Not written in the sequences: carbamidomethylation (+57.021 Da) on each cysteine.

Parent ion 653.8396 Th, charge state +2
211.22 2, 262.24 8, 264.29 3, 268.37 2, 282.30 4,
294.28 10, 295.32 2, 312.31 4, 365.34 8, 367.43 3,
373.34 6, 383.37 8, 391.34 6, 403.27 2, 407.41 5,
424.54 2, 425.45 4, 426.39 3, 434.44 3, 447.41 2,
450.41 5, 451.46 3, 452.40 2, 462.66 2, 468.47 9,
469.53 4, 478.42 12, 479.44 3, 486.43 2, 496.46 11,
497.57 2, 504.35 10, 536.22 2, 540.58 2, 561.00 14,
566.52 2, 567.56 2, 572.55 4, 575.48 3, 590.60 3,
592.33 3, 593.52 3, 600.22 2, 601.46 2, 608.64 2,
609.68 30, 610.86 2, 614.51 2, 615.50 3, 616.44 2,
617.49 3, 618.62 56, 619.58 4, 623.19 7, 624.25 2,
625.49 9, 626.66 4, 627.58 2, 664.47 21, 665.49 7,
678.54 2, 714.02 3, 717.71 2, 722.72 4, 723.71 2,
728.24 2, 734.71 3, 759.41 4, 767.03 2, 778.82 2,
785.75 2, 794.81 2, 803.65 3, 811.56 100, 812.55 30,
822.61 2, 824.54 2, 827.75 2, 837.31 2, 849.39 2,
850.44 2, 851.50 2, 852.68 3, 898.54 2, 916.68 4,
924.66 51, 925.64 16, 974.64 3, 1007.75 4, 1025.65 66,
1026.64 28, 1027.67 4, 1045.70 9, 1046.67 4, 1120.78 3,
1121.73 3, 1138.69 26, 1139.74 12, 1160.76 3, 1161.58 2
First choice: APLTLFCLEDK 0.99
Mods: only the fixed ones
Precursor mass error: +0.6 ppm
Explained intensity: 78%
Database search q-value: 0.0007
Organism: Mus musculus
Neutral mass: 1305.665 Da
Residues the ladder does not order: none
Assigned peaks:
811.56  y6+
1025.65  y8+
618.62  y10++
924.66  y7+
812.55  y6+ 13C
609.68  y10-H2O++
1026.64  y8+ 13C
1138.69  y9+
664.47  y5+
925.64  y7+ 13C
561.00  y9-H2O++
1139.74  y9+ 13C
478.42  b5-H2O+
496.46  b5+
504.35  y4+
625.49  b6-H2O+
468.47  a5+
1045.70  b9+
262.24  y2+
383.37  b4+
365.34  b4-H2O+
665.49  y5+ 13C
373.34  y3-H2O+
391.34  y3+
282.30  b3+
626.66  b6-H2O+ 13C
916.68  b8+
1046.67  b9+ 13C
1160.76  b10+
264.29  b3-H2O+
615.50  a6+
803.65  b7+
479.44  b5-H2O+ 13C
1121.73  y9-NH3+
1120.78  y9-H2O+
1161.58  b10+ 13C
898.54  b8-H2O+
486.43  y4-H2O+
497.57  b5+ 13C

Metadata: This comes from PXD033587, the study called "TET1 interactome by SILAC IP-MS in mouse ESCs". The sample derives from Mus musculus. Sample conditions: material: embryonic stem cells; silac mix: empty vector IP (light) vs Tet1 FLAG IP (heavy). enzyme=trypsin. The instrument was LTQ Orbitrap Velos, and the fragmentation method was CID. Fragment masses are of low resolution, good to about 0.5 m/z.